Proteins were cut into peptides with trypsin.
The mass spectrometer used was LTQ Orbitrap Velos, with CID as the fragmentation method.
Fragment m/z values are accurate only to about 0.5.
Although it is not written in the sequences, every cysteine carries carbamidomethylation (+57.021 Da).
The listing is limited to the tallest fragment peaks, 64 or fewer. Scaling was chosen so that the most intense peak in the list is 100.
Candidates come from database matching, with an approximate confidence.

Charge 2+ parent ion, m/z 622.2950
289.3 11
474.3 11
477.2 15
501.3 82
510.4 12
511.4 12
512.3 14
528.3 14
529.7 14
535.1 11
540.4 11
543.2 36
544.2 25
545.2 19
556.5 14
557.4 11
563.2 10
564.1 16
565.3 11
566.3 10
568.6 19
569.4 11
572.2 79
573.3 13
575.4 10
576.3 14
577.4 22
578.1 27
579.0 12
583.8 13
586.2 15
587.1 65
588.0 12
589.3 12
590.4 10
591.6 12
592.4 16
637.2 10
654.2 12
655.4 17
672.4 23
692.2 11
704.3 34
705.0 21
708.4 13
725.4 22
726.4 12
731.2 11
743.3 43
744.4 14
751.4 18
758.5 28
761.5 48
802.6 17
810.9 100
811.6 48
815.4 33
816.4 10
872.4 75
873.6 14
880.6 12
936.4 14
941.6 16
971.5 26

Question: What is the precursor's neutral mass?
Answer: A neutral mass of 1242.575 Da follows from (m/z − 1.00728) × 2.

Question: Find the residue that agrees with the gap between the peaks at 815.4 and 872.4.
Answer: Gap: 57.0 | Match: glycine (G) | Residue mass: 57.0

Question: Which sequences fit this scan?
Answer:
- SGQVGGWAPDNR, near certain, 99%

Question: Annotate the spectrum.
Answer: 289.3 (y2), 501.3 (y4), 572.2 (y5), 573.3 (y5 13C), 672.4 (b7), 743.3 (b8), 744.4 (b8 13C), 758.5 (y6), 815.4 (y7), 816.4 (y7 13C), 872.4 (y8), 873.6 (y8 13C), 971.5 (y9)

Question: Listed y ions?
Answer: y2, y4, y5, y6, y7, y8 and y9.

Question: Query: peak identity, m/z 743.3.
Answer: m/z 743.3 represents b8, namely the first 8 residues (SGQVGGWA), charge 1+.

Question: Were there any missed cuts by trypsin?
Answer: None.